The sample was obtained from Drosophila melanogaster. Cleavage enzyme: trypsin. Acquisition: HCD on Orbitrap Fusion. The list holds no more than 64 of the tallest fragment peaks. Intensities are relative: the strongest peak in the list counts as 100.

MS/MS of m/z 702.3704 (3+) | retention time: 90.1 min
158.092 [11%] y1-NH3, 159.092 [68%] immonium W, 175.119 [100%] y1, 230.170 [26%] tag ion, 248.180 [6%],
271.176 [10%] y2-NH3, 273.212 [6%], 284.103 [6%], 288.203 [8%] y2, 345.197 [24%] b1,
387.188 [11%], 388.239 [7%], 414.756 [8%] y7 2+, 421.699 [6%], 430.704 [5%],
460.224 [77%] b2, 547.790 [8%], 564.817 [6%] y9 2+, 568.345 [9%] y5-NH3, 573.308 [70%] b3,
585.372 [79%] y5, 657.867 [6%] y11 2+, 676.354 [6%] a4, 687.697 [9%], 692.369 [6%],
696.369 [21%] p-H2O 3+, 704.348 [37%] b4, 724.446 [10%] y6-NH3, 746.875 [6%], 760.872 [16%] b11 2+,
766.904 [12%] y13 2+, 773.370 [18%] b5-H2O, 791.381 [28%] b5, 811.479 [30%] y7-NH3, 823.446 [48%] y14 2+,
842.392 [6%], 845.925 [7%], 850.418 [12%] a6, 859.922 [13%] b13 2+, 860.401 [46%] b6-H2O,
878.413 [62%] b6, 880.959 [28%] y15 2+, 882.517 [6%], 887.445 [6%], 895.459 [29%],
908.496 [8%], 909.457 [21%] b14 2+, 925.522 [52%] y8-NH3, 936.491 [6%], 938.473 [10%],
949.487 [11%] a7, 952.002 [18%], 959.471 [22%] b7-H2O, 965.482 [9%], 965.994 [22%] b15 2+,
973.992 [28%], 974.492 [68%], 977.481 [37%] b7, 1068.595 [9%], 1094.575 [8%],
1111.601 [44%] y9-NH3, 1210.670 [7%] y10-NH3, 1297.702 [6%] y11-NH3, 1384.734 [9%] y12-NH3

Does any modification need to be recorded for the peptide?
Yes, this peptide carries a TMT 6/10/11-plex tag on the N-terminus.

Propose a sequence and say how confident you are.
[+229.1629]-DDLMSSVWNSRPTVLR
ID confidence: very high, 99%

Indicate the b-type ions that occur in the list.
b1, b2, b3, b4, b5, b6, b7, b11, b13, b14 and b15.

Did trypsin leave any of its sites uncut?
There are none.

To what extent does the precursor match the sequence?
A theoretical m/z of 702.3719 puts the error at -2.1 ppm.